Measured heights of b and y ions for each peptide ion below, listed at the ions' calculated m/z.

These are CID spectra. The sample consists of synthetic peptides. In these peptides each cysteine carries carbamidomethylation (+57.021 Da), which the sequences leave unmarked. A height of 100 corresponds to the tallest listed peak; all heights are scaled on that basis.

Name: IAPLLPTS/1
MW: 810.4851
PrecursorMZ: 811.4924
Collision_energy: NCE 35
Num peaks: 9
282.181 2 b3+
304.150 10 y3+
395.265 18 b4+
417.234 4 y4+
508.349 100 b5+
605.402 3 b6+
627.371 83 y6+
698.408 1 y7+
706.450 5 b7+

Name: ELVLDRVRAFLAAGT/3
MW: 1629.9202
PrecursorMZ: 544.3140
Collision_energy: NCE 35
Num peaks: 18
177.087 2 y2+
243.134 2 b2+
248.124 1 y3+
403.730 1 y8++
413.245 3 b7++
455.286 2 b4+
491.296 6 b8++
526.814 19 b9++
531.314 1 y10++
570.313 2 b5+
600.348 1 b10++
645.370 2 y12++
650.351 1 y7+
656.890 7 b11++
692.409 28 b12++
694.904 6 y13++
727.928 100 b13++
756.438 86 b14++

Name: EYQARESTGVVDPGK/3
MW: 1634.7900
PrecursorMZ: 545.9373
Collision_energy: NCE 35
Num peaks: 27
258.145 5 y5++
293.113 3 b2+
301.187 57 y3+
307.679 11 y6++
336.190 16 y7++
386.714 11 y8++
416.214 24 y4+
421.172 3 b3+
430.230 5 y9++
432.696 3 b7++
483.220 24 b8++
494.751 3 y10++
511.731 11 b9++
515.282 100 y5+
561.265 30 b10++
572.801 19 y11++
608.320 38 y12++
610.799 11 b11++
614.351 27 y6+
668.312 41 b12++
671.372 68 y7+
672.349 14 y13++
745.350 3 b14++
772.420 14 y8+
859.452 5 y9+
864.385 5 b7+
988.495 3 y10+

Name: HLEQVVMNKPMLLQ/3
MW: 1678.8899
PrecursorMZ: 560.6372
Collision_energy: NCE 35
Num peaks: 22
260.160 5 y2+
304.164 2 b5++
353.698 11 b6++
419.218 4 b7++
476.239 1 b8++
487.762 8 y8++
504.285 2 y4+
508.251 3 b4+
537.296 5 y9++
540.287 6 b9++
601.338 8 y5+
607.320 18 b5+
654.334 3 b11++
706.388 24 b6+
710.876 23 b12++
715.381 3 y12++
729.433 2 y6+
767.418 100 b13++
837.429 5 b7+
843.476 7 y7+
951.472 6 b8+
974.516 9 y8+

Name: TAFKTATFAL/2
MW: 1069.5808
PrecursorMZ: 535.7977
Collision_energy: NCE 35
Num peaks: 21
173.092 14 b2+
203.139 12 y2+
275.155 4 b5++
320.160 11 b3+
350.207 7 y3+
376.221 2 y7++
434.732 20 b8++
448.255 11 b4+
449.755 15 y8++
451.255 14 y4+
470.250 100 b9++
485.274 2 y9++
522.292 4 y5+
549.303 6 b5+
620.340 25 b6+
623.340 7 y6+
721.388 17 b7+
751.435 15 y7+
868.456 43 b8+
898.503 70 y8+
939.493 48 b9+

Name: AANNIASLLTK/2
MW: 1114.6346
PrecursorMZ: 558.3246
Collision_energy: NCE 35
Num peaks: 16
248.160 8 y2+
257.124 2 b3+
361.245 9 y3+
371.167 5 b4+
474.329 6 y4+
484.251 44 b5+
487.287 19 y9++
522.806 4 y10++
632.398 100 y6+
642.321 2 b7+
745.482 12 y7+
755.405 3 b8+
859.525 7 y8+
868.489 6 b9+
969.536 4 b10+
973.568 7 y9+

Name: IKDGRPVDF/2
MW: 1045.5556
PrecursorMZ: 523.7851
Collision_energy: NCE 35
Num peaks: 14
242.186 9 b2+
281.113 2 y2+
357.213 7 b3+
383.732 4 b7++
441.246 54 b8++
467.243 49 y8++
477.234 8 y4+
570.336 7 b5+
633.336 1 y5+
690.357 19 y6+
766.457 5 b7+
805.384 100 y7+
881.484 2 b8+
933.479 2 y8+

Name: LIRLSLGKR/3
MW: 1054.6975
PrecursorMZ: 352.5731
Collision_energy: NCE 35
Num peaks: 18
175.119 11 y1+
180.621 5 y3++
192.142 1 b3++
227.175 3 b2+
237.163 7 y4++
280.679 3 y5++
292.200 5 b5++
303.214 4 y2+
337.221 1 y6++
360.235 40 y3+
383.277 5 b3+
415.272 52 y7++
471.814 100 y8++
473.319 13 y4+
496.361 3 b4+
560.352 2 y5+
583.393 17 b5+
696.477 2 b6+

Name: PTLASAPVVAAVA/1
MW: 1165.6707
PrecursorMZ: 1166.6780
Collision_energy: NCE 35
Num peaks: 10
383.229 4 b4+
541.298 5 b6+
626.387 16 y7+
638.351 2 b7+
697.424 2 y8+
737.419 8 b8+
836.488 22 b9+
907.525 20 b10+
978.562 47 b11+
1077.630 100 b12+